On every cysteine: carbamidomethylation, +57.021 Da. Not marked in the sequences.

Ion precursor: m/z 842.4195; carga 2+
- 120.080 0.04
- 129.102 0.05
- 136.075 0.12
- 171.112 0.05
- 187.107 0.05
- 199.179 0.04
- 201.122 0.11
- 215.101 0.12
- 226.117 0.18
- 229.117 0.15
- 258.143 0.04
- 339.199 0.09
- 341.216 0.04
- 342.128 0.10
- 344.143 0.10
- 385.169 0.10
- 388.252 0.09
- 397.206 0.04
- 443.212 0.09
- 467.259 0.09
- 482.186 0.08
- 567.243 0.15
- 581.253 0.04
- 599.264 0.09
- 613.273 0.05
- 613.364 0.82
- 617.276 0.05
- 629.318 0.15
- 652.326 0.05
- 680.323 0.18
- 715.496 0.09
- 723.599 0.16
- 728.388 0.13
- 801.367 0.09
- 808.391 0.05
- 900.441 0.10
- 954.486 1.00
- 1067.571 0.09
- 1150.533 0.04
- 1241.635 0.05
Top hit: VDLDSSIPEDPQIQK (probable)
Mods: none
Chemical formula: C72H118N18O28
Precursor mass error: -7.0 ppm
Explained intensity: 72%
Backbone bonds with an ion: 7 of 14
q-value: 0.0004
From protein: E3.1.3.5 (MEDL_5291, A0A8S3Q0V9)
Order not fixed by the main ion series: V1-D2, L3-D4, P8-E9, P11-Q12, I13-K15
Peaks accounted for:
* 129.102 = y1-H2O
* 187.107 = a2
* 201.122 = int SI
* 215.101 = b2
* 226.117 = int PQ
* 229.117 = int DL
* 258.143 = y2-NH3
* 339.199 = int PQI
* 342.128 = int PED
* 344.143 = int DLD
* 388.252 = y3
* 443.212 = b4
* 467.259 = int PQIQ
* 599.264 = b6-H2O
* 613.364 = y5
* 617.276 = b6
* 680.323 = int PEDPQI
* 728.388 = y6
* 954.486 = y8
* 1067.571 = y9
* 1150.533 = b11-H2O
* 1241.635 = y11

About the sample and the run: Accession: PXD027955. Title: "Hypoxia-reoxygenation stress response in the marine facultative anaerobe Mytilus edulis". The sample was taken from Mytilus edulis. Experimental condition: material: digestive gland mitochondria; extract: phosphoprotein enrichment; treatment: normoxic control. Proteolytic enzyme: trypsin. Instrument: Q Exactive.